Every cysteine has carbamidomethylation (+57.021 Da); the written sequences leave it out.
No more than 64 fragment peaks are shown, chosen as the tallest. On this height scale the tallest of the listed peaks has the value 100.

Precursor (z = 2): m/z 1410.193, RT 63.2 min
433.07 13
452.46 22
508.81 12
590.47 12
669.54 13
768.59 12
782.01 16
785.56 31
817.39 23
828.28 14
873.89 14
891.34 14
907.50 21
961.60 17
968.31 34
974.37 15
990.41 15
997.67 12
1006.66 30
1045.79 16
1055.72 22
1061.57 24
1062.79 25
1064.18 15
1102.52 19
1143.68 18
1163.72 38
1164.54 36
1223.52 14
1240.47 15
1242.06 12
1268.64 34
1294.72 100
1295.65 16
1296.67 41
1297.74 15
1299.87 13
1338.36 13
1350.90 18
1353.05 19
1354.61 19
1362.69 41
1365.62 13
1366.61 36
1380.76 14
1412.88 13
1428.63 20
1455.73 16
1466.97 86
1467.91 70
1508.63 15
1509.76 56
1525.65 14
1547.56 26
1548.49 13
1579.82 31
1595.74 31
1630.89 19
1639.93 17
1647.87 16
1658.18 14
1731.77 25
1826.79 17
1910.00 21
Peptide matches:
1. IVEYLQSYDEITAMTGDGVNDAPALK[Label:13C(6)] (confidence 0.60)
Neutral mass: 2818.371 Da
Peak labels: 590.47 a5, 1062.79 y11, 1163.72 y12, 1223.52 b10-NH3, 1294.72 y13, 1295.65 y13 isotope, 1365.62 y14, 1466.97 y15, 1467.91 y15 isotope, 1525.65 b13, 1579.82 y16, 1639.93 b14-NH3

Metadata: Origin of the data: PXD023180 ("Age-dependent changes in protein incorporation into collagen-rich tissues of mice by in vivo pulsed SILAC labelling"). The sample originates from Mus musculus. Sample details: treatment: pulsed SILAC heavy lysine diet. The peptides come from proteins digested with trypsin. The fragmentation method was CID. Fragment masses are of low resolution, good to about 0.5 m/z.